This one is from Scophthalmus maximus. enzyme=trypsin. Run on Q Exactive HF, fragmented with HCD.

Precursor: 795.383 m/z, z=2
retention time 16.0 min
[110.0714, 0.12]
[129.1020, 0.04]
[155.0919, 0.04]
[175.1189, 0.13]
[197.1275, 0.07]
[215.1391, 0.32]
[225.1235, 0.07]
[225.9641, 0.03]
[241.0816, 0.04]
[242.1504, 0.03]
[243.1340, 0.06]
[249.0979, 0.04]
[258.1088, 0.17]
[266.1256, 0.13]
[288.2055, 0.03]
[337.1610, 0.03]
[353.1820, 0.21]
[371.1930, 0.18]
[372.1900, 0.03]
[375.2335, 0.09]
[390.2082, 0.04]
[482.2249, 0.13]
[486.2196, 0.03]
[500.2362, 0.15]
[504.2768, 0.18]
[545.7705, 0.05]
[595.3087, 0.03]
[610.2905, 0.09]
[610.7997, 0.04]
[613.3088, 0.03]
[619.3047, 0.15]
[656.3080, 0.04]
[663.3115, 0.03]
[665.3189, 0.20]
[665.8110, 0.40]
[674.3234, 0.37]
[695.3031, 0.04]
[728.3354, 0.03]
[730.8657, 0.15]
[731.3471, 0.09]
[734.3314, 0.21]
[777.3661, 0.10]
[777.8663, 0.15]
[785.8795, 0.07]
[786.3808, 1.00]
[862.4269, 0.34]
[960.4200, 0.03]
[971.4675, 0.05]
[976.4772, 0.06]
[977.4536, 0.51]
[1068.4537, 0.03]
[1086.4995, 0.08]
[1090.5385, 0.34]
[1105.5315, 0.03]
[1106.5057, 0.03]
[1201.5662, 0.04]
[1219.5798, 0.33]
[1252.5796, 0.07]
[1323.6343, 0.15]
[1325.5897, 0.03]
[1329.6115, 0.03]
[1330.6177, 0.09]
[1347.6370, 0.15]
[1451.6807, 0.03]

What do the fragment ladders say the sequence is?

From precursor m/z 795.383 and charge 2+, the neutral mass comes to 1588.751 Da.

y fragments, read from the C-terminus, starting with one water and one proton (19.018):
y1 175.1189: +156.1011 = R
y2 288.2055: +113.0866 = L/I
y3 375.2335: +87.0280 = S
y4 504.2768: +129.0433 = E
y5 619.3047: +115.0279 = D
y6 734.3314: +115.0267 = D
y7 862.4269: +128.0955 = K
y8 977.4536: +115.0267 = D
y9 1090.5385: +113.0849 = L/I
y10 1219.5798: +129.0413 = E
y11 1347.6370: +128.0572 = Q
Last y ion to whole peptide (MH+): 242.12 = possibly E + L/I, or K + N (order not shown)

b ladder (N-terminus first), start = proton (1.007):
b2 243.1340: +242.1267 = possibly E + L/I, or K + N (order not shown)
b3 371.1930: +128.0590 = Q
b4 500.2362: +129.0432 = E
b(n) 971.4675: +471.2313 = a gap that this step does not resolve
b(n) 1086.4995: +115.0320 = D

Result: <242.1267>QELDKDDESLR, incomplete where a mass is shown. Any L could be I.

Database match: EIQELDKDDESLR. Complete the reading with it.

EI accounts for the 242.1267 gap (calc. 242.127).
Calculated mass 1588.758 Da; observed 1588.751 Da.

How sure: 99%
Peak annotations:
175.1189 y1
215.1391 a2
225.1235 b2-H2O
242.1504 int(IQ)
243.1340 b2
258.1088 int(QE)
288.2055 y2
353.1820 b3-H2O
371.1930 b3
375.2335 y3
482.2249 b4-H2O
486.2196 int(QELD)
500.2362 b4
504.2768 y4
545.7705 y9^2
595.3087 b5-H2O
610.2905 y10^2
619.3047 y5
665.3189 y11-H2O^2
665.8110 y11-NH3^2
674.3234 y11^2
730.8657 y12^2
734.3314 y6
786.3808 precursor-H2O^2
862.4269 y7
960.4200 y8-NH3
971.4675 b8
977.4536 y8
1086.4995 b9
1090.5385 y9
1201.5662 y10-H2O
1219.5798 y10
1330.6177 y11-NH3
1347.6370 y11